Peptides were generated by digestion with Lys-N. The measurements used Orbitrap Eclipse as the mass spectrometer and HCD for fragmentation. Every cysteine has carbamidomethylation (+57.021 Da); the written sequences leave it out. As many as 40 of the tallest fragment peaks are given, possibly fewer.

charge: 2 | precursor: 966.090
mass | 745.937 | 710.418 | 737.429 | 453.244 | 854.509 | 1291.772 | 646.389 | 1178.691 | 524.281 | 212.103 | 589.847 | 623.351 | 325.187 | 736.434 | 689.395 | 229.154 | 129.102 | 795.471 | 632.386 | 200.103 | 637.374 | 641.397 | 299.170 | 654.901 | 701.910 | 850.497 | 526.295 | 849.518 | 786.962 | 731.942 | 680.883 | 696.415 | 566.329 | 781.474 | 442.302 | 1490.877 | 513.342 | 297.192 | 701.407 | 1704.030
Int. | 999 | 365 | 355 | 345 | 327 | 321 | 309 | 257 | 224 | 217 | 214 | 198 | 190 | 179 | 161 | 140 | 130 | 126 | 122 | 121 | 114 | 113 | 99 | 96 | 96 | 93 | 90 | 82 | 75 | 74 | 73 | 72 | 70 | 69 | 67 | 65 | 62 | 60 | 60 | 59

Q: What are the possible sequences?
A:
1) KVTIAQGGVLPNIQAVLLP (confidence 99%)

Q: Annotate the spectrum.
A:
y(2): 229.154
b(4): 442.302
b(5): 513.342
b(6): 641.397
b(9): 854.509
b(12): 1178.691
b(12) 2+: 589.847
b(13): 1291.772
b(13) 2+: 646.389
b(14) 2+: 710.418
b(15): 1490.877
b(15) 2+: 745.937
b(16) 2+: 795.471
y(8)-NH3: 850.497
b(8)-H2O: 737.429
b(14)-H2O 2+: 701.407
b(14)-NH3 2+: 701.910
b(16)-NH3 2+: 786.962
internal AQ: 200.103
internal PN: 212.103
internal QAV: 299.170
internal LPN: 325.187
internal PNIQ: 453.244
internal PNIQA: 524.281
internal PNIQAV: 623.351

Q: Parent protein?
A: Histone H2A type 1-D (H2AC7, P20671), residues 100 to 118 (not unique: other genes encoding it, 6).

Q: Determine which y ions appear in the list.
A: y2.